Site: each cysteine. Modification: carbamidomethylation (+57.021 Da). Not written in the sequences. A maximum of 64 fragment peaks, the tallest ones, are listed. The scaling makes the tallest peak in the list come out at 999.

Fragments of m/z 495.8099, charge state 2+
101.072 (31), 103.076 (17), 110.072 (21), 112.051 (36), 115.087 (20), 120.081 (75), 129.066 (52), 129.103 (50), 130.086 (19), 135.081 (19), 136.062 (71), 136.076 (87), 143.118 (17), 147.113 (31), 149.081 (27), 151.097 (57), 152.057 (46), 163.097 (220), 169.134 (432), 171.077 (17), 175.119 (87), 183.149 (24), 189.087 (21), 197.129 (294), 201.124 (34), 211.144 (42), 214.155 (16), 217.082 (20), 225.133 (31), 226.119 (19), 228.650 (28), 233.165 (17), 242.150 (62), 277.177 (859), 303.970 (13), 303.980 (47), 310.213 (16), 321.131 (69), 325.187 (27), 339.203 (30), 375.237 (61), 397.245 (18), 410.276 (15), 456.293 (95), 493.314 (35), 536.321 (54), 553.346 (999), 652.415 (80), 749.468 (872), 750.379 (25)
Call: GALPVPPIAR (high)
PTMs: none
Theoretical neutral mass: 989.6022 Da
Share of listed intensity explained: 77%
Cleavages seen: 6 of 9
From protein: KH domain-containing, RNA-binding, signal transduction-associated protein 2 (Khdrbs2, Q9WU01)
Residues: 231-240
Observed mass: 989.605 Da
Order not shown by the fragments: G1-A2, P7-A9
Annotation: y5 (553.346); y7 (749.468); y5^2 (277.177); int. PV-CO (169.134); int. PV (197.129); y4 (456.293); y1 (175.119); y6 (652.415); b3 (242.150); y7^2 (375.237); y5-NH3 (536.321); b2 (129.066); int. LP (211.144); a2 (101.072); b4 (339.203); int. LP-CO (183.149); int. LPV (310.213); a3 (214.155)

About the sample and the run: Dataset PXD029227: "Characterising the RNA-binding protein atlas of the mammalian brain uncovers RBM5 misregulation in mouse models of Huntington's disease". The analysed material came from Mus musculus. Experimental condition: material: brain hemisphere dissociated cells; genotype: wild type (R6/2 littermate); treatment: UV cross-linked (254 nm); extract: oligo(dT) pull-down of RNA-bound peptides; method: Q Exactive HF, C18 nanoLC, DDA. Digestion: trypsin. The data were collected using HCD fragmentation.